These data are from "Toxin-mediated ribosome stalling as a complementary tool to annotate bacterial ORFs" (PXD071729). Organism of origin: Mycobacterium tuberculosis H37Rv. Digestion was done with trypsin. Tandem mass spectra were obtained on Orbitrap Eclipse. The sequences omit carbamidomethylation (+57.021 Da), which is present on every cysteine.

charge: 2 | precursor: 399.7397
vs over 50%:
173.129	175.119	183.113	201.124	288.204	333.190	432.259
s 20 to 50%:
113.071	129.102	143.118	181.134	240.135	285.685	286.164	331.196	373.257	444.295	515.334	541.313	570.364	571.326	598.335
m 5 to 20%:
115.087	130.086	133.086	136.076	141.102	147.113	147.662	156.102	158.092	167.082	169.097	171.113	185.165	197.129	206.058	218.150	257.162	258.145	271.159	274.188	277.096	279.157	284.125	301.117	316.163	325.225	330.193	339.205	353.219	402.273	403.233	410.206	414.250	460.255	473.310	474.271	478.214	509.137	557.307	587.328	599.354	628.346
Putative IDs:
1. EVPAAIAK (confidence 0.90)
Mods: none
Elemental formula: C36H63N9O11
Theoretical neutral mass: 797.4647 Da
Error: +0.2 ppm
Backbone bonds with an ion: 5 of 7
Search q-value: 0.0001
Protein match: Small ribosomal subunit protein uS5 (rpsE, P9WH33)
Residues: 86-93
Taxon: Mycobacterium tuberculosis
Measured neutral mass: 797.465 Da
Order not shown by the fragments: E1-V2, A5-I6
Labelled peaks:
mz,ion
201.124,a2
570.364,y6
129.102,y1-H2O
285.685,y6++
473.310,y5
147.113,y1
218.150,y2
402.273,y4
130.086,y1-NH3
Probably co-isolated: VAAPGDLR, charge 2, m/z 399.73; its peaks: b2 171.113, y1 175.119, y2 288.204, b4 339.205, y3 403.233, y4 460.255, y5 557.307, y6 628.346